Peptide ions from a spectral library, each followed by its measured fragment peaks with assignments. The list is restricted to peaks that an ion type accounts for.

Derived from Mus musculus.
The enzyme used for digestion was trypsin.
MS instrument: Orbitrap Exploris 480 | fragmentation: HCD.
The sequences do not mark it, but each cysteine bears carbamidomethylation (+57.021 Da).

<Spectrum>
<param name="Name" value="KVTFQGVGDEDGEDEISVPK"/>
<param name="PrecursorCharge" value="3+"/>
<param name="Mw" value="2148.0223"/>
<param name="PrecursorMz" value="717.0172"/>
<mz>244.166 787.420 760.437 129.102 973.486 661.368 430.267 1088.511 932.487 245.076 672.395 147.113 543.350 604.354 226.155 302.098 343.234 1389.608 1176.562 173.056 916.466 329.219 476.289 417.127 1061.535 1233.585 817.465 187.071 644.345 120.081 228.171 732.442 217.082 1217.562 587.320 377.183 743.409 130.086 159.076</mz>
<y>100 31 27 27 22 20 19 17 15 14 12 11 11 10 10 9 9 8 8 8 7 7 7 7 6 5 5 5 5 5 4 4 4 4 4 3 3 3 3</y>
<ion>"y2" "y7" "b7" "y1-H2O" "y9" "b6" "y4" "y10" "b9" "internal-DE" "y6" "y1" "y5" "b5" "y2-H2O" "internal-GDE" "y3" "y13" "b11" "internal-GD" "y8" "b3" "b4" "internal-GDED" "b10" "b12" "b8" "internal-GE" "b6-NH3" "imm(F)" "b2" "a7" "internal-DE-CO" "y11" "b5-NH3" "internal-TFQ" "b7-NH3" "y1-NH3" "internal-GE-CO"</ion>
</Spectrum>
How sure: near certain, 99%

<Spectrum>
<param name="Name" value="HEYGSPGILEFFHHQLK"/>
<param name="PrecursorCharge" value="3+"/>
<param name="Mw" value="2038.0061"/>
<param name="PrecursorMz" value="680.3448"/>
<mz>110.071 728.300 267.110 841.383 120.081 1085.550 136.076 956.508 1198.637 887.459 129.102 733.401 239.114 525.318 951.467 662.377 886.965 809.443 147.113 574.224 599.823 1083.502 890.427 130.087 478.760 826.376 954.485 260.197 249.097 556.212 674.332 805.415 243.134 266.123 1067.535 388.254 1230.567 477.736 942.462</mz>
<y>100 62 55 52 42 40 33 31 28 28 27 26 24 24 22 22 21 19 17 17 14 14 13 11 11 11 10 10 9 9 9 9 8 8 8 8 8 7 7</y>
<ion>"imm(H)" "b7" "b2" "b8" "imm(F)" "y8" "imm(Y)" "y7" "y9" "y15²⁺+i" "y1-H2O" "y12²⁺" "a2" "y4" "y16²⁺" "y5" "y15²⁺" "y6" "y1" "b5" "y9²⁺" "b10" "b15²⁺" "y1-NH3" "y7²⁺" "b14²⁺" "b9" "y2" "b2-H2O" "b5-H2O" "prec-H2O³⁺" "y14²⁺" "internal-LE" "internal-HQ" "y8-H2O" "y3" "b11" "b9²⁺" "y16-H2O²⁺"</ion>
</Spectrum>
How sure: near certain, 99%

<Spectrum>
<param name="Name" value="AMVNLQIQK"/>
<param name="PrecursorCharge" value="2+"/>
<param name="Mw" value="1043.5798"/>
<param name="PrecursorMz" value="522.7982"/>
<mz>175.090 842.510 743.442 203.085 147.113 388.257 516.314 129.102 825.490 275.172 413.248 258.144 130.086 356.191 455.263 726.418 499.288 302.155 469.276 257.162</mz>
<y>100 85 83 73 28 21 18 17 15 14 12 11 11 10 9 9 7 7 6 4</y>
<ion>"a2" "y7" "y6" "b2" "y1" "y3" "y4" "y1-H2O" "y7-NH3" "y2" "y7-NH3²⁺" "y2-NH3" "y1-NH3" "internal-NLQ" "internal-VNLQ" "y6-NH3" "y4-NH3" "b3" "internal-NLQI" "y2-H2O"</ion>
</Spectrum>
How sure: near certain, 99%

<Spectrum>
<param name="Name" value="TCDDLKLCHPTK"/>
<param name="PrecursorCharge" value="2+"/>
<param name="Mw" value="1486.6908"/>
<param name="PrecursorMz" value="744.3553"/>
<mz>345.213 1143.493 755.387 883.482 129.102 735.348 492.140 1226.619 262.086 996.567 642.304 694.332 693.831 147.113 1115.505 846.408 1111.595 377.112 671.302 482.272 605.219 248.160 613.815 577.230 1006.435 234.091 327.199 662.294 464.261 572.245 199.108 391.090 587.212 556.300 539.272 737.378</mz>
<y>100 66 48 46 45 44 41 40 37 27 27 23 22 20 17 17 16 15 15 15 15 14 14 12 12 10 9 9 8 8 8 8 7 7 7 7</y>
<ion>"y3" "b9" "y6" "y7" "y1-H2O" "prec-H2O²⁺" "b4" "y10" "b2" "y8" "y5" "y11²⁺+i" "y11²⁺" "y1" "a9" "b7" "y9" "b3" "b11²⁺" "y4" "b5" "y2" "y10²⁺" "a5" "b8" "a2" "y3-H2O" "b11-H2O²⁺" "y4-H2O" "b9²⁺" "internal-PT" "internal-CDD" "b5-H2O" "y9²⁺" "internal-KLCH" "y6-H2O"</ion>
</Spectrum>
How sure: near certain, 99%